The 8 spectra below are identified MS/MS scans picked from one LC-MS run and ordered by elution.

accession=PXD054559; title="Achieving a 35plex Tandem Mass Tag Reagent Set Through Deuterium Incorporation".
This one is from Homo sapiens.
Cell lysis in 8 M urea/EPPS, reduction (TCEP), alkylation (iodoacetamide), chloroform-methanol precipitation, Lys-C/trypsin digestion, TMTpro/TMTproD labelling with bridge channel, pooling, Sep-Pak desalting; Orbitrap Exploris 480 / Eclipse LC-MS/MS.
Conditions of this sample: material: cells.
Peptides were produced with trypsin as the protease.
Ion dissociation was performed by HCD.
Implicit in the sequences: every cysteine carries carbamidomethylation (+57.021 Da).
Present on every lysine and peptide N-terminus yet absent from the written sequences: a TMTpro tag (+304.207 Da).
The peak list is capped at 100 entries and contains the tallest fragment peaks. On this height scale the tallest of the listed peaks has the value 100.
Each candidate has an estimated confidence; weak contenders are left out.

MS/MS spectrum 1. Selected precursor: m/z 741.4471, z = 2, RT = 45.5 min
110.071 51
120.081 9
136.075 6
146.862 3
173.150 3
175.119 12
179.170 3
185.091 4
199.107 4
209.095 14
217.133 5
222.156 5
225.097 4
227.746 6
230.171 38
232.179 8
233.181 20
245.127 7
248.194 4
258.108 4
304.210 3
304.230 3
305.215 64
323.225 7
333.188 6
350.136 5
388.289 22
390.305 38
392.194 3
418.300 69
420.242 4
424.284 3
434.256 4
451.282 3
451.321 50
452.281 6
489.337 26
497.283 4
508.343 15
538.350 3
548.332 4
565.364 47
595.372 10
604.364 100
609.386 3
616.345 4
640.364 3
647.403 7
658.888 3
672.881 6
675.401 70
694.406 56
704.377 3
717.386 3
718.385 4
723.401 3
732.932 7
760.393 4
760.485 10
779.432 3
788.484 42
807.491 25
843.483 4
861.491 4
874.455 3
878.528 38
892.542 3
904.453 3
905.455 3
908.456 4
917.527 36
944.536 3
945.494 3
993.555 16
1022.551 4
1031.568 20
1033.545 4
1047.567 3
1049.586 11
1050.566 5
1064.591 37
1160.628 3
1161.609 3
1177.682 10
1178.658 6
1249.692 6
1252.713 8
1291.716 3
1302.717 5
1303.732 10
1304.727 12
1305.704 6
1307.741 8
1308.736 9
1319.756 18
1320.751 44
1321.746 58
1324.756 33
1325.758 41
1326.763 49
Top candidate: IADAIENK
Confidence: 0.99
Other possibilities: none
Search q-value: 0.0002
Order not shown by the fragments: none
Annotated peaks: 604.364 -> b3+ | 675.401 -> b4+ | 418.300 -> b1+ | 305.215 -> intact tag | 694.406 -> y3+ | 451.321 -> y1+ | 565.364 -> y2+ | 788.484 -> b5+ | 390.305 -> a1+ | 878.528 -> y5+ | 1064.591 -> y7+ | 917.527 -> b6+ | 489.337 -> b2+ | 807.491 -> y4+ | 1031.568 -> b7+ | 993.555 -> y6+ | 760.485 -> a5+ | 732.932 -> prec-NH3++ | 647.403 -> a4+ | 548.332 -> y2-NH3+ | 258.108 -> ADA internal | 497.283 -> y6++ | 1047.567 -> y7-NH3+

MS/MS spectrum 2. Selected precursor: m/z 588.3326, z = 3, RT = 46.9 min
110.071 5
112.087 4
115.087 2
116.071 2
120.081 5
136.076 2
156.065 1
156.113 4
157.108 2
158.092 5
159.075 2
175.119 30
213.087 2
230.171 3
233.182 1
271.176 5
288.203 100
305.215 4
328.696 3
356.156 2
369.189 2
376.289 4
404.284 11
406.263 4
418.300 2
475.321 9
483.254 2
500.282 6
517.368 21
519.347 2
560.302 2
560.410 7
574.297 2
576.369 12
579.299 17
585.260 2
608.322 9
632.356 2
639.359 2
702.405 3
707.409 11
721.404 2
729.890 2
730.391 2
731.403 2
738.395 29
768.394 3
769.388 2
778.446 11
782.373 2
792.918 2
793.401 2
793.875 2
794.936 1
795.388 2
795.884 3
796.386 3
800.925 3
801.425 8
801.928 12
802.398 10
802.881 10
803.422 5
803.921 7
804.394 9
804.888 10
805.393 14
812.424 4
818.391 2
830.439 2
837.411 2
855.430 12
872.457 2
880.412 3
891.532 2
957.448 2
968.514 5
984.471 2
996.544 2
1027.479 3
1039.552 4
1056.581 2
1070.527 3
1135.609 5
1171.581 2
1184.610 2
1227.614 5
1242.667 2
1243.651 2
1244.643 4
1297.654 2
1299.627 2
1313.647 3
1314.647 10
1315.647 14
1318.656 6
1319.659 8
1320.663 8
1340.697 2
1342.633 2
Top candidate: TLGMAISERPDLR
Confidence: 0.99
Other possibilities: none
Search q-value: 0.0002
Order not shown by the fragments: S7-E8, P10-D11
Annotated peaks: 288.203 -> y2+ | 175.119 -> y1+ | 738.395 -> b11++ | 576.369 -> b3+ | 855.430 -> y7-NH3+ | 778.446 -> b5+ | 707.409 -> b4+ | 500.282 -> y4+ | 271.176 -> y2-NH3+ | 1227.614 -> y11-NH3+ | 158.092 -> y1-NH3+ | 968.514 -> y8-NH3+ | 112.087 -> R-NH3 immonium | 1039.552 -> y9-NH3+ | 1244.643 -> y11+ | 406.263 -> b1+ | 305.215 -> intact tag | 768.394 -> y6-NH3+ | 328.696 -> y5++ | 1340.697 -> y12-NH3+ | 632.356 -> b9++ | 519.347 -> b2+ | 157.108 -> y1-H2O+ | 1056.581 -> y9+ | 639.359 -> y5-NH3+ | 369.189 -> RPD internal | 730.391 -> b11-NH3++ isotope | 729.890 -> b11-NH3++ | 872.457 -> y7+ | 891.532 -> b6+ | 213.087 -> PD internal | 483.254 -> y4-NH3+ | 794.936 -> b12++

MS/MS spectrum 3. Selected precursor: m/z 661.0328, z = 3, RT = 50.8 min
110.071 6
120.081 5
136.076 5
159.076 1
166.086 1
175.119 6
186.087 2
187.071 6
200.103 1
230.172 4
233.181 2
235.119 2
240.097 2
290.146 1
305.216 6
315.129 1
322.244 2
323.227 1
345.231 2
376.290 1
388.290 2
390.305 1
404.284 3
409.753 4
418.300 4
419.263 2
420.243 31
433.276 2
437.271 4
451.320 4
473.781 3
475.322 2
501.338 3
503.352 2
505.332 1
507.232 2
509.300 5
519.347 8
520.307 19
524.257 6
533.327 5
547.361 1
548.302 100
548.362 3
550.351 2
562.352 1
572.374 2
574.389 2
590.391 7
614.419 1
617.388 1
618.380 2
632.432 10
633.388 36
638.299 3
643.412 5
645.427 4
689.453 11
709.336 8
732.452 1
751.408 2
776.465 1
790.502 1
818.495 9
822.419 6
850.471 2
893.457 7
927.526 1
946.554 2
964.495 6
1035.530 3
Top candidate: ITLGEQAAALANPHDR
Confidence: 0.99
Other possibilities: none
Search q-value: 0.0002
Order not shown by the fragments: P13-H14
Annotated peaks: 689.453 -> b4+ | 632.432 -> b3+ | 818.495 -> b5+ | 519.347 -> b2+ | 709.336 -> y6+ | 893.457 -> y8+ | 524.257 -> y4+ | 175.119 -> y1+ | 110.071 -> H immonium | 305.216 -> intact tag | 822.419 -> y7+ | 964.495 -> y9+ | 418.300 -> b1+ | 638.299 -> y5+ | 1035.530 -> y10+ | 501.338 -> b2-H2O+ | 946.554 -> b6+ | 507.232 -> y4-NH3+ | 790.502 -> a5+ | 315.129 -> GEQ internal | 614.419 -> b3-H2O+ | 290.146 -> y2+ | 390.305 -> a1+

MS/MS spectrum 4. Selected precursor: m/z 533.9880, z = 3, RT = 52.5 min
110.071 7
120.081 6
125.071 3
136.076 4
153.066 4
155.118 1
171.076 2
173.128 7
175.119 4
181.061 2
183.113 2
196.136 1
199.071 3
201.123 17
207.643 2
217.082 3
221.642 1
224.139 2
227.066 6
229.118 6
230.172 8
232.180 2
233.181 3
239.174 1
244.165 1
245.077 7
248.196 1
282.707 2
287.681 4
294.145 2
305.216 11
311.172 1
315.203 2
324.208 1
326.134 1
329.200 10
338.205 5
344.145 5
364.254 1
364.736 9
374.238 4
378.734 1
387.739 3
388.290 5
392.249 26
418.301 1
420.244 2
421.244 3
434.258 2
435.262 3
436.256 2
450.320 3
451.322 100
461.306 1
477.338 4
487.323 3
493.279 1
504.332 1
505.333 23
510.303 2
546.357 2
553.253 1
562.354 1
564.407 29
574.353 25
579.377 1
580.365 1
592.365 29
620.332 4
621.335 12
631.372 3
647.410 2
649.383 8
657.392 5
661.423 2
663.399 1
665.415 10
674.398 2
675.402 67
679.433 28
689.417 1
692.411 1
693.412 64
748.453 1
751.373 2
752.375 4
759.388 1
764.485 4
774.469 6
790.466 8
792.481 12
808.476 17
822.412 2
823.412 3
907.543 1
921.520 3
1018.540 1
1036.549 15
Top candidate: SLSTVEDLK
Confidence: 0.99
Other possibilities: none
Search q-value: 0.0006
Order not shown by the fragments: none
Annotated peaks: 451.322 -> y1+ | 675.402 -> b4-H2O+ | 693.412 -> b4+ | 592.365 -> b3+ | 564.407 -> y2+ | 679.433 -> y3+ | 392.249 -> b1+ | 574.353 -> b3-H2O+ | 505.333 -> b2+ | 808.476 -> y4+ | 201.123 -> LS internal | 1036.549 -> b7+ | 792.481 -> b5+ | 305.216 -> intact tag | 665.415 -> a4+ | 790.466 -> y4-H2O+ | 173.128 -> LS-CO internal | 245.077 -> ED internal | 229.118 -> VE internal | 227.066 -> ED-H2O internal | 774.469 -> b5-H2O+ | 344.145 -> VED internal | 477.338 -> a2+ | 764.485 -> a5+ | 217.082 -> ED-CO internal | 487.323 -> b2-H2O+ | 921.520 -> b6+ | 661.423 -> y3-H2O+ | 183.113 -> LS-H2O internal | 282.707 -> y2++ | 907.543 -> y5+ | 364.254 -> a1+ | 1018.540 -> b7-H2O+ | 326.134 -> VED-H2O internal

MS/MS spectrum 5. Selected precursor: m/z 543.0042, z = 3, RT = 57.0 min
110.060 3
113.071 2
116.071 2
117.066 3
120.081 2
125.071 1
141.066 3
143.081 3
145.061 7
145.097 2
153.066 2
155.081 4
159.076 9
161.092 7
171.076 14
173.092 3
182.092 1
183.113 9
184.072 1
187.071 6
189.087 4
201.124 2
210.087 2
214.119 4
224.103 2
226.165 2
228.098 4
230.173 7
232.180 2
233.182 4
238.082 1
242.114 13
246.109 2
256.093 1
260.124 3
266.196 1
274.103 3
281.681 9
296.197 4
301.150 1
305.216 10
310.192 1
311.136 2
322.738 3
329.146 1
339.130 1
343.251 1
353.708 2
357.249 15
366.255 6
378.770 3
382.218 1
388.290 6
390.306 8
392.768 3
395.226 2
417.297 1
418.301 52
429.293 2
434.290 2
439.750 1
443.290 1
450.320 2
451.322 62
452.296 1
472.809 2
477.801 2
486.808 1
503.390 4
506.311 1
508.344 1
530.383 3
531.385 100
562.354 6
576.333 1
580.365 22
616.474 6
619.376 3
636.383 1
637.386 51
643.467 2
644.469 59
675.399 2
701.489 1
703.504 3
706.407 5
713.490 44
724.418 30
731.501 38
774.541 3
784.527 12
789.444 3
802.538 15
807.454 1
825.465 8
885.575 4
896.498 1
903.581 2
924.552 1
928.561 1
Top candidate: LLLSATSGEK
Confidence: 0.99
Other possibilities: none
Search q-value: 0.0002
Order not shown by the fragments: none
Annotated peaks: 531.385 -> b2+ | 451.322 -> y1+ | 644.469 -> b3+ | 418.301 -> b1+ | 637.386 -> y3+ | 713.490 -> b4-H2O+ | 731.501 -> b4+ | 724.418 -> y4+ | 580.365 -> y2+ | 802.538 -> b5+ | 171.076 -> TS-H2O internal | 242.114 -> SAT-H2O internal | 784.527 -> b5-H2O+ | 305.216 -> intact tag | 159.076 -> SA internal | 183.113 -> LS-H2O internal | 281.681 -> y2-H2O++ | 825.465 -> y5+ | 390.306 -> a1+ | 161.092 -> TS-CO internal | 145.061 -> SG internal | 187.071 -> GE internal | 616.474 -> a3+ | 562.354 -> y2-H2O+ | 706.407 -> y4-H2O+ | 189.087 -> TS internal | 155.081 -> AT-H2O internal | 228.098 -> TSG-H2O internal | 503.390 -> a2+ | 885.575 -> b6-H2O+ | 774.541 -> a5+ | 141.066 -> SA-H2O internal | 619.376 -> y3-H2O+ | 703.504 -> a4+ | 260.124 -> SAT internal | 117.066 -> SG-CO internal | 173.092 -> AT internal | 274.103 -> SGE internal | 145.097 -> AT-CO internal | 226.165 -> y1++ | 353.708 -> y4-H2O++ | 903.581 -> b6+ | 201.124 -> LS internal | 246.109 -> TSG internal | 434.290 -> y1-NH3+ | 807.454 -> y5-H2O+ | 896.498 -> y6+ | 256.093 -> SGE-H2O internal | 310.192 -> y3-H2O++ | 439.750 -> y6-H2O++

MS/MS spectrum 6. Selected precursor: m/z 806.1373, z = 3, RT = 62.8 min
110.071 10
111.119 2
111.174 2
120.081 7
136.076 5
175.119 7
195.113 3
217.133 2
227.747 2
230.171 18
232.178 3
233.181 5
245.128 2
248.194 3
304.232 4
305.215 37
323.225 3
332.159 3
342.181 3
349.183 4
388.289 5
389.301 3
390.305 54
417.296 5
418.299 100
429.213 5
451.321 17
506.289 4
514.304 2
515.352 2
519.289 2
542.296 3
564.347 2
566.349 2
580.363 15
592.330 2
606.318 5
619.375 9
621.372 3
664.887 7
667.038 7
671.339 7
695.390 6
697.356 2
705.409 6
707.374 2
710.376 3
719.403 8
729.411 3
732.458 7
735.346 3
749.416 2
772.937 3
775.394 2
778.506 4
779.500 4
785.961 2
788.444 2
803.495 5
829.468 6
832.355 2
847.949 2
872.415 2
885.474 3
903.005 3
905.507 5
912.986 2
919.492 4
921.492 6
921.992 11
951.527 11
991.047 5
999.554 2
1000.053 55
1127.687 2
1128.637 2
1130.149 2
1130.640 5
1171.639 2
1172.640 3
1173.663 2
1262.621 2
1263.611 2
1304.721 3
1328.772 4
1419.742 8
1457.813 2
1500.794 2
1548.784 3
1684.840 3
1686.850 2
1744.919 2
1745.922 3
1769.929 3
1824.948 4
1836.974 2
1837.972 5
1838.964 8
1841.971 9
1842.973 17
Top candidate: IPPFSLESNKDEK
Confidence: 0.99
Other possibilities: none
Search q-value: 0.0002
Order not shown by the fragments: S5-L6
Annotated peaks: 418.299 -> b1+ | 1000.053 -> y12++ | 390.305 -> a1+ | 305.215 -> intact tag | 451.321 -> y1+ | 580.363 -> y2+ | 951.527 -> y11++ | 664.887 -> y6++ | 120.081 -> F immonium | 671.339 -> PPFSLE internal | 667.038 -> y12+++ | 695.390 -> y3+ | 829.468 -> y9++ | 991.047 -> y12-H2O++ | 429.213 -> PPFS internal | 1328.772 -> y6+ | 903.005 -> y10++ | 342.181 -> PPF internal | 621.372 -> y5++ | 195.113 -> PP internal | 332.159 -> PFS internal | 729.411 -> y7++ | 542.296 -> PPFSL internal | 515.352 -> b2+ | 1457.813 -> y7+ | 217.133 -> PF-CO internal | 245.128 -> PF internal | 564.347 -> y4++ | 1127.687 -> y4+ | 749.416 -> SNKD internal

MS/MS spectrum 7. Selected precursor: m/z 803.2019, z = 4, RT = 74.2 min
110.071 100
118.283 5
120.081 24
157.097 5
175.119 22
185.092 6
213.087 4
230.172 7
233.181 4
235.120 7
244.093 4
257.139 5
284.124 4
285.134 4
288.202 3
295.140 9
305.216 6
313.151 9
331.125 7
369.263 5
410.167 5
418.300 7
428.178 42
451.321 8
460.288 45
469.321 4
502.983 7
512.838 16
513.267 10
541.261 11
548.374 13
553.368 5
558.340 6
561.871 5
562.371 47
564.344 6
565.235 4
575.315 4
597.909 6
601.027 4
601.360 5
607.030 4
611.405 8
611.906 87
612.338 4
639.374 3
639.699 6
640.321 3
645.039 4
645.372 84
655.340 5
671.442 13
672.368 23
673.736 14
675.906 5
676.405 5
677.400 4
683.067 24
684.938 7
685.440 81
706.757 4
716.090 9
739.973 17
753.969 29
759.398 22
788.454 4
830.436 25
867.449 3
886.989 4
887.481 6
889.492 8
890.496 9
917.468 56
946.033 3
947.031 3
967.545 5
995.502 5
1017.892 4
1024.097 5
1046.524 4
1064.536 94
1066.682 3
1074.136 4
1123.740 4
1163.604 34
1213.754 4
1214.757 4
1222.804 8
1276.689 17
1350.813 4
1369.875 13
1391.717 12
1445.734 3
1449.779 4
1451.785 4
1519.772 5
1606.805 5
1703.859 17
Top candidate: KVTSVVFHPSQDLVFSASPDATIR
Confidence: 0.99
Other possibilities: none
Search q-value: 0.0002
Order not shown by the fragments: V2-T3, A21-T22
Annotated peaks: 110.071 -> H immonium | 1064.536 -> y10+ | 611.906 -> b6++ | 645.372 -> b12+++ | 685.440 -> b7++ | 917.468 -> y9+ | 562.371 -> b5++ | 460.288 -> y4+ | 428.178 -> PSQD internal | 1163.604 -> y11+ | 753.969 -> b8++ | 830.436 -> y8+ | 120.081 -> F immonium | 683.067 -> b13+++ | 672.368 -> y6+ | 175.119 -> y1+ | 759.398 -> y7+ | 1703.859 -> y16+ | 1276.689 -> y12+ | 512.838 -> b4++ | 1369.875 -> b7+ | 1391.717 -> y13+ | 541.261 -> PSQDL internal | 313.151 -> PSQ internal | 295.140 -> PSQ-H2O internal | 716.090 -> b14+++ | 1222.804 -> b6+ | 235.120 -> HP internal | 331.125 -> SQD internal | 502.983 -> b8+++ | 185.092 -> PS internal | 564.344 -> b10+++ | 305.216 -> intact tag | 1606.805 -> y15+ | 1024.097 -> b13++ | 157.097 -> PS-CO internal | 257.139 -> FH-CO internal | 967.545 -> b12++ | 655.340 -> y6-NH3+ | 1519.772 -> y14+ | 369.263 -> b1++ | 553.368 -> b5-H2O++ | 1046.524 -> y10-H2O+ | 607.030 -> b11+++ | 244.093 -> QD internal | 575.315 -> y5+ | 213.087 -> PD internal | 285.134 -> FH internal | 1123.740 -> b5+ | 284.124 -> PDA internal | 469.321 -> b3++ | 288.202 -> y2+

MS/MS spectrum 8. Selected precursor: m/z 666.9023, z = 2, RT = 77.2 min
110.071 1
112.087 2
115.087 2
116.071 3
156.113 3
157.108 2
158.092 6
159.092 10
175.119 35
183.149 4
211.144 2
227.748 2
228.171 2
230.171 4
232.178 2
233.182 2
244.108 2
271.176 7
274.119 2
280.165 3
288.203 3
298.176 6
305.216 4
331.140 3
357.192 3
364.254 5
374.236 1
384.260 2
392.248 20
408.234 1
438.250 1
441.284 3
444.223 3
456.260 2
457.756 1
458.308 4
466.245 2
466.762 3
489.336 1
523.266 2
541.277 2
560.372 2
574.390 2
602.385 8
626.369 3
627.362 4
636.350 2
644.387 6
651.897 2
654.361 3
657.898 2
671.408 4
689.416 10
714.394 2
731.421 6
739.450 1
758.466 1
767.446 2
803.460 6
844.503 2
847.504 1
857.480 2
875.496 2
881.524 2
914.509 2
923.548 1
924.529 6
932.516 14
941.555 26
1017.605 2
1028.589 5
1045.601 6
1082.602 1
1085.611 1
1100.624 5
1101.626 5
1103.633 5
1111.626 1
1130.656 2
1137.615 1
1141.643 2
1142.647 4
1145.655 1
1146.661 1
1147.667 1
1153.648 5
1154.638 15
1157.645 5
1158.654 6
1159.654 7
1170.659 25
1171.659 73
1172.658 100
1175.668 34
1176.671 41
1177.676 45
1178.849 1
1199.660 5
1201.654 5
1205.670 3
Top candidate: SPLSWGLLR
Confidence: 0.99
Other possibilities: none
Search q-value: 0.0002
Order not shown by the fragments: none
Annotated peaks: 175.119 -> y1+ | 941.555 -> y8+ | 392.248 -> b1+ | 932.516 -> b6+ | 689.416 -> b4+ | 159.092 -> W immonium | 602.385 -> b3+ | 271.176 -> y2-NH3+ | 924.529 -> y8-NH3+ | 1045.601 -> b7+ | 158.092 -> y1-NH3+ | 644.387 -> y5+ | 298.176 -> PLS internal | 731.421 -> y6+ | 364.254 -> a1+ | 671.408 -> b4-H2O+ | 305.216 -> intact tag | 458.308 -> y4+ | 627.362 -> y5-NH3+ | 357.192 -> WGL internal | 654.361 -> PLSWGL internal | 331.140 -> SWG internal | 288.203 -> y2+ | 441.284 -> y4-NH3+ | 444.223 -> LSWG internal | 280.165 -> PLS-H2O internal | 574.390 -> a3+ | 657.898 -> prec-H2O++ | 875.496 -> b5+ | 112.087 -> R-NH3 immonium | 914.509 -> b6-H2O+ | 1017.605 -> a7+ | 844.503 -> y7+ | 714.394 -> y6-NH3+ | 384.260 -> y3-NH3+ | 541.277 -> PLSWG internal | 857.480 -> b5-H2O+ | 157.108 -> y1-H2O+ | 923.548 -> y8-H2O+ | 847.504 -> a5+